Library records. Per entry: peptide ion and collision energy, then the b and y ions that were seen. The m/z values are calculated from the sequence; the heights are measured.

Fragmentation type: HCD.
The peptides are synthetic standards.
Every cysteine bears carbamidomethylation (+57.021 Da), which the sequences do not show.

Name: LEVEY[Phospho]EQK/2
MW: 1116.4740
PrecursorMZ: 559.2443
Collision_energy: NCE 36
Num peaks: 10
147.113 180 y1+
243.134 949 b2+
275.171 180 y2+
342.202 20 b3+
404.214 110 y3+
438.181 40 y6++
647.244 509 y4+
776.286 450 y5+
875.355 999 y6+
1004.397 90 y7+

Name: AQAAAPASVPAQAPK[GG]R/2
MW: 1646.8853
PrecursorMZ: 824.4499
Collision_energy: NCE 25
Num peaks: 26
175.119 10 y1+
200.103 80 b2+
271.140 120 b3+
342.177 160 b4+
413.214 260 b5+
510.267 30 b6+
514.310 80 y3+
581.304 50 b7+
585.347 50 y4+
618.346 290 y11++
653.865 80 y12++
668.336 30 b8+
689.383 20 y13++
713.405 20 y5+
724.902 40 y14++
767.405 120 b9+
784.442 10 y6+
881.495 659 y7+
980.564 70 y8+
1067.596 90 y9+
1134.590 20 b13+
1138.633 40 y10+
1235.686 999 y11+
1306.723 110 y12+
1377.760 30 y13+
1448.797 20 y14+

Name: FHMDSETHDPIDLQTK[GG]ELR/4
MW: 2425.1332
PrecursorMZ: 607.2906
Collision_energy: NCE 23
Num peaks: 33
175.119 70 y1+
285.135 310 b2+
288.203 110 y2+
330.195 20 y4++
380.719 210 y5++
416.175 50 b3+
417.246 180 y3+
444.749 50 y6++
475.863 30 b12+++
493.195 30 b8++
501.291 310 y7++
526.946 30 y12+++
531.202 40 b4+
550.709 270 b9++
560.629 60 y13+++
589.926 40 b15+++
632.653 60 y15+++
655.777 80 b11++
659.383 210 y4+
663.872 240 y10++
713.291 999 b12++
713.653 50 b17+++
714.676 340 y17+++
721.386 70 y11++
747.277 60 b6+
751.348 50 b18+++
760.431 470 y5+
769.833 310 b13++
789.915 40 y12++
833.862 130 b14++
884.386 50 b15++
888.490 110 y6+
1100.410 40 b9+

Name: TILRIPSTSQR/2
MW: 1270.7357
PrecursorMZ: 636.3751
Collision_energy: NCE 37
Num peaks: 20
175.119 490 y1+
215.139 430 b2+
303.178 40 y2+
328.223 50 b3+
338.175 30 y6++
390.210 40 y3+
394.717 20 y7++
472.767 60 y8++
484.324 340 b4+
491.257 30 y4+
529.309 60 y9++
578.289 60 y5+
585.851 30 y10++
597.408 120 b5+
675.342 999 y6+
781.493 50 b7+
788.426 370 y7+
882.541 80 b8+
969.573 60 b9+
1097.631 100 b10+

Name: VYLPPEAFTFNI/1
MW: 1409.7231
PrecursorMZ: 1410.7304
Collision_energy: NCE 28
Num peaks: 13
263.139 30 b2+
376.223 10 b3+
473.276 20 b4+
494.261 20 y4+
641.329 20 y5+
699.371 20 b6+
770.408 90 b7+
917.477 110 b8+
938.462 30 y8+
1035.515 999 y9+
1148.599 80 y10+
1165.593 50 b10+
1279.636 30 b11+

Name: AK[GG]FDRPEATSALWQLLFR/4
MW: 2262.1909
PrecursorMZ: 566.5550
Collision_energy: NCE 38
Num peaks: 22
175.119 290 y1+
314.182 60 b2+
322.187 300 y2+
415.219 30 b6++
435.271 599 y3+
461.251 40 b3+
479.741 80 b7++
515.259 90 b8++
548.355 999 y4+
565.783 100 b9++
576.278 40 b4+
609.299 170 b10++
644.818 310 b11++
676.414 609 y5+
701.360 110 b12++
732.379 90 b5+
794.399 40 b13++
862.493 220 y6+
958.474 80 b7+
1029.511 60 b8+
1288.628 210 b11+
1401.712 110 b12+

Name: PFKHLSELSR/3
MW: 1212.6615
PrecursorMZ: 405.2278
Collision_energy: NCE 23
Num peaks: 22
175.119 40 y1+
245.128 100 b2+
255.645 50 b4++
262.151 90 y2+
296.158 30 y5++
312.187 490 b5++
352.701 120 y6++
355.703 190 b6++
373.223 90 b3+
375.235 240 y3+
420.224 140 b7++
421.230 559 y7++
476.766 90 b8++
485.277 420 y8++
504.278 340 y4+
510.282 80 b4+
520.282 20 b9++
558.812 999 y9++
591.310 729 y5+
623.366 20 b5+
704.394 160 y6+
841.453 100 y7+

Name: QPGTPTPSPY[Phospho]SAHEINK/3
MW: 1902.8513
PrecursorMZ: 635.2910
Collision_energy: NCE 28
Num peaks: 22
131.081 190 y2++
147.113 40 y1+
226.119 20 b2+
261.156 80 y2+
320.674 10 y5++
374.240 40 y3+
399.709 10 y7++
503.282 40 y4+
569.750 729 y9++
613.266 60 y10++
640.341 40 y5+
661.792 999 y11++
711.378 10 y6+
712.316 110 y12++
760.843 470 y13++
766.373 10 b8+
798.410 50 y7+
839.877 20 y15++
879.380 30 b16++
1138.493 230 y9+
1225.525 50 y10+
1322.578 80 y11+

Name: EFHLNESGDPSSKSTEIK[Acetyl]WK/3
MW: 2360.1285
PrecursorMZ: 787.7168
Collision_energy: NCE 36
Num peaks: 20
147.113 280 y1+
333.192 519 y2+
414.177 999 b3+
503.298 440 y3+
527.261 230 b4+
616.382 150 y4+
618.335 60 y10++
641.304 120 b5+
666.862 410 y11++
724.375 40 y12++
745.424 50 y5+
770.347 100 b6+
796.402 40 y14++
846.472 150 y6+
933.504 490 y7+
1029.427 230 b9+
1061.599 140 y8+
1148.631 60 y9+
1235.663 100 y10+
1332.716 120 y11+

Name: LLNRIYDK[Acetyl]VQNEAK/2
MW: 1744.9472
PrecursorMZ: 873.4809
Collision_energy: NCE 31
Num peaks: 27
147.113 220 y1+
218.150 370 y2+
227.175 30 b2+
347.193 130 y3+
461.235 280 y4+
497.319 130 b4+
529.803 220 b8++
579.338 30 b9++
589.294 180 y5+
610.404 70 b5+
643.367 30 b10++
688.362 90 y6+
700.388 70 b11++
760.397 30 y12++
764.910 240 b12++
773.467 210 b6+
858.468 320 y7+
888.494 999 b7+
973.495 100 y8+
1058.599 529 b8+
1136.558 90 y9+
1157.668 619 b9+
1249.642 20 y10+
1285.726 370 b10+
1399.769 130 b11+
1528.812 300 b12+
1599.849 110 b13+